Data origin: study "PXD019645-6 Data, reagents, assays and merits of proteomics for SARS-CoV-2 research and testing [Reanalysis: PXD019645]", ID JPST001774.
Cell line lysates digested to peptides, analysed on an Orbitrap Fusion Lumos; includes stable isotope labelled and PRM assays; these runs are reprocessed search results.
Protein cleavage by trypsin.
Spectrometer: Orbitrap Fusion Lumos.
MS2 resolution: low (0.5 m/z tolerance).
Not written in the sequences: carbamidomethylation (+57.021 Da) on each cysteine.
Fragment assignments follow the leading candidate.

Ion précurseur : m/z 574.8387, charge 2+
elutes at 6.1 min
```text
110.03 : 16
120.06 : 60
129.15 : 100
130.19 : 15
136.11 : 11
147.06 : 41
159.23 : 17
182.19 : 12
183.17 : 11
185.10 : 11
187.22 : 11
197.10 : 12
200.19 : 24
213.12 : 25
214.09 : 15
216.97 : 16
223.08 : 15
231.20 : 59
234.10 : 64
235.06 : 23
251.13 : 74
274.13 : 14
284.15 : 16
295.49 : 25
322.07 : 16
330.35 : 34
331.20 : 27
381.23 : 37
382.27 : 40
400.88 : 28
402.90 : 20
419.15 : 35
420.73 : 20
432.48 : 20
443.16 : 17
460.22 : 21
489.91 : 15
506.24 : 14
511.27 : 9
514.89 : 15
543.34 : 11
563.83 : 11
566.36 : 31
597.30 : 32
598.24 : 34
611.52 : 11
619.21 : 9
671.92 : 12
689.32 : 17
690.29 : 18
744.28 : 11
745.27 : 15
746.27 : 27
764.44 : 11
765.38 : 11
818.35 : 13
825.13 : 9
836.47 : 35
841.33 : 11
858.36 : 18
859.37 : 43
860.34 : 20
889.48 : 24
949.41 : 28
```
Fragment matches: 120.06 imm. F; 129.15 y1-H2O; 147.06 y1; 200.19 b2; 331.20 y3; 419.15 y7²⁺; 443.16 b4-NH3 or y4-NH3; 460.22 y4 or b4; 543.34 b5-H2O; 689.32 y6 or b6; 818.35 b7; 836.47 y7; 889.48 b8; 949.41 y8
Peptide: KAIFTQEAIK (prob. 0.99)
Modified residues: none; Chemical formula: C53H89N13O15; Theoretical neutral mass: 1147.6601 Da; Error: +2.4 ppm; Backbone bonds with an ion: 5 of 9; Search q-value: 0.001; Precursor neutral mass: 1147.663 Da; Residues the ladder does not order: K1-A2, F4-E7